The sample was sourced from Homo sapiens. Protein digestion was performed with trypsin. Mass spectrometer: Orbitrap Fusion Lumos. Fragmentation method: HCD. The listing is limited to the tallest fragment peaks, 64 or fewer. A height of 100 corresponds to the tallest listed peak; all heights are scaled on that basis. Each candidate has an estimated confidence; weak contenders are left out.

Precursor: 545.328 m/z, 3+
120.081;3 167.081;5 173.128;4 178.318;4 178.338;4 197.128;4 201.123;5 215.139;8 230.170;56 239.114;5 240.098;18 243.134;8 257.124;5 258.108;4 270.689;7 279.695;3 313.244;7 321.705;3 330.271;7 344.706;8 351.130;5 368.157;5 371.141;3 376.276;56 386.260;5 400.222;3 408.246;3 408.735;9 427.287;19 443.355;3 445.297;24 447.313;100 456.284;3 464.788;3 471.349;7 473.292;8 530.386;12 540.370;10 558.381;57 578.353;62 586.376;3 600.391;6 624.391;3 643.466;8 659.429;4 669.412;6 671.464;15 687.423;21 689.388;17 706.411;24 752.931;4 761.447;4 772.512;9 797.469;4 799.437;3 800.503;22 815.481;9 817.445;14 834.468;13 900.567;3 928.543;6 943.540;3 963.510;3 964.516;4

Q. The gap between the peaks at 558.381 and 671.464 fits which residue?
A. The step is 113.083; leucine or isoleucine (L/I) has residue mass 113.084 and matches it.

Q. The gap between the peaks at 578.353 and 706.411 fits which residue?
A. Observed difference: 128.058. Matching residue: glutamine (Q). Residue mass: 128.059.

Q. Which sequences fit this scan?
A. ISK(+229.16)LEQQMAK(+229.16) - 99%

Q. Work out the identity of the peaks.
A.
  447.313 y2+
  578.353 y3+
  558.381 b3+
  230.170 whole tag
  376.276 y1+
  706.411 y4+
  445.297 internal-SK(+229.16)
  800.503 b5+
  687.423 internal-SK(+229.16)LE
  427.287 internal-SK(+229.16)-H2O
  240.098 internal-EQ-H2O
  689.388 y4-NH3+
  671.464 b4+
  817.445 y5-NH3+
  834.468 y5+
  530.386 a3+
  540.370 b3-H2O+
  772.512 a5+
  243.134 internal-LE
  643.466 a4+
  215.139 internal-LE-CO
  471.349 internal-K(+229.16)L
  270.689 b3-H2O++
  600.391 internal-K(+229.16)LE
  257.124 internal-QQ
  201.123 b2+
  173.128 a2+
  258.108 internal-EQ
  964.516 y6+ isotope
  963.510 y6+
  443.355 internal-K(+229.16)L-CO
  464.788 b6++
  279.695 b3++